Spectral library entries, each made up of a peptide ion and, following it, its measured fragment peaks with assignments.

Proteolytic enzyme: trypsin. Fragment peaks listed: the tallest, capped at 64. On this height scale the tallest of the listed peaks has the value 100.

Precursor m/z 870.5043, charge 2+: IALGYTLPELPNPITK
	120.0808 | 11
	129.0986 | 18
	130.0836 | 6
	136.0755 | 8 imm. Y
	147.1127 | 7 y1
	157.1332 | 6 a2
	159.0917 | 12
	171.1057 | 6
	174.1590 | 8
	185.1336 | 21
	186.1160 | 9
	199.1711 | 23
	215.1390 | 23
	227.1577 | 10
	230.0857 | 8
	284.1405 | 6
	301.1129 | 7
	347.1721 | 12
	377.2223 | 6
	397.2060 | 5
	405.2154 | 6 int ALGY
	417.2139 | 6
	425.2793 | 7
	438.2684 | 5
	458.2982 | 12 y4
	488.2568 | 5
	506.2594 | 5
	548.3094 | 7
	601.3414 | 8 b6-H2O
	619.3543 | 6 b6
	625.3237 | 5
	669.3955 | 33 y6
	719.2896 | 9
	732.3783 | 6
	742.3580 | 6
	748.4061 | 8
	760.3688 | 11
	770.3544 | 6
	778.3833 | 11
	782.4844 | 10 y7
	788.3689 | 7
	796.3910 | 5
	799.4260 | 14
	806.3882 | 11
	824.3991 | 11
	834.3827 | 5
	852.3848 | 9
	885.4833 | 11
	1008.5724 | 100 y9
	1121.6558 | 16 y10
	1187.6415 | 7
	1222.7083 | 20 y11
	1231.5773 | 9
	1385.7662 | 6 y12
	1427.7491 | 9
	1442.8003 | 10 y13
	1502.7045 | 9
	1526.6549 | 6
	1548.7004 | 5
	1633.8167 | 6
	1762.8767 | 7
	1915.9734 | 6
	1932.9860 | 8
	2081.0486 | 7
Confidence: almost certain